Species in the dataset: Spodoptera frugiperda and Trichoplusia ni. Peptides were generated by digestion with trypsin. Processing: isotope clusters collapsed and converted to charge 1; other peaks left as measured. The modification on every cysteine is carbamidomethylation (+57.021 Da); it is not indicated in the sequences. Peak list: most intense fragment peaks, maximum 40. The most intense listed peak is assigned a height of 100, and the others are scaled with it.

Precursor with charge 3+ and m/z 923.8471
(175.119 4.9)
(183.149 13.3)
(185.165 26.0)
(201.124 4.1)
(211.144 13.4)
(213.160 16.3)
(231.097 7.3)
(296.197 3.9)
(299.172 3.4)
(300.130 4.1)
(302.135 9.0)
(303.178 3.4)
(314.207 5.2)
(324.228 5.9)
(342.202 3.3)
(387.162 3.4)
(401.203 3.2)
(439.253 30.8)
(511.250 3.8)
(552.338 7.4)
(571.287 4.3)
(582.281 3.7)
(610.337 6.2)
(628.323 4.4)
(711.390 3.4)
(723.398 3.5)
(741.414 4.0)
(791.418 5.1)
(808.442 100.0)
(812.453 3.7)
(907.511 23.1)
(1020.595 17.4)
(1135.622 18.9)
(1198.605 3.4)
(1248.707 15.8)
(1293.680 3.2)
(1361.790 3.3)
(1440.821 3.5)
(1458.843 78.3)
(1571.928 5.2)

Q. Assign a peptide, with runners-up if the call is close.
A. IVTEAGGLASNGQIPILDIVPTGIHQR [99%]

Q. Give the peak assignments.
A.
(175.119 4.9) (y1)
(183.149 13.3) (internal IP-CO)
(185.165 26.0) (a2)
(201.124 4.1) (internal VT)
(211.144 13.4) (internal IP)
(213.160 16.3) (b2)
(231.097 7.3) (internal TE)
(296.197 3.9) (b3-H2O)
(299.172 3.4) (internal GQI)
(300.130 4.1) (internal NGQ)
(302.135 9.0) (internal TEA)
(303.178 3.4) (y2)
(314.207 5.2) (b3)
(324.228 5.9) (internal IPI)
(342.202 3.3) (internal ILD)
(387.162 3.4) (internal SNGQ)
(401.203 3.2) (internal VTEA)
(439.253 30.8) (internal PILD)
(511.250 3.8) (unknown)
(552.338 7.4) (internal PILDI)
(571.287 4.3) (unknown)
(582.281 3.7) (unknown)
(610.337 6.2) (y5)
(628.323 4.4) (unknown)
(711.390 3.4) (y6)
(723.398 3.5) (b8-H2O)
(741.414 4.0) (b8)
(791.418 5.1) (y7-NH3)
(808.442 100.0) (y7)
(812.453 3.7) (b9)
(907.511 23.1) (y8)
(1020.595 17.4) (y9)
(1135.622 18.9) (y10)
(1198.605 3.4) (b13)
(1248.707 15.8) (y11)
(1293.680 3.2) (b14-H2O)
(1361.790 3.3) (y12)
(1440.821 3.5) (y13-H2O)
(1458.843 78.3) (y13)
(1571.928 5.2) (y14)

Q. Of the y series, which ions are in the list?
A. y1, y2, y5, y6, y7, y8, y9, y10, y11, y12, y13 and y14.

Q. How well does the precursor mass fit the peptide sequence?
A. Calculated m/z: 923.8468; error: +0.4 ppm.

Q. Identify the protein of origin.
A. Fructose-1,6-bisphosphatase isozyme 2 (LOC118274180, A0A9R0DBS7, Spodoptera frugiperda), residues 291 to 317 (other genes whose proteins hold it: 1).

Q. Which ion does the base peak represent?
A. The ion y7 gives the peak at m/z 808.442; it corresponds to the last 7 residues (PTGIHQR), charge 1+.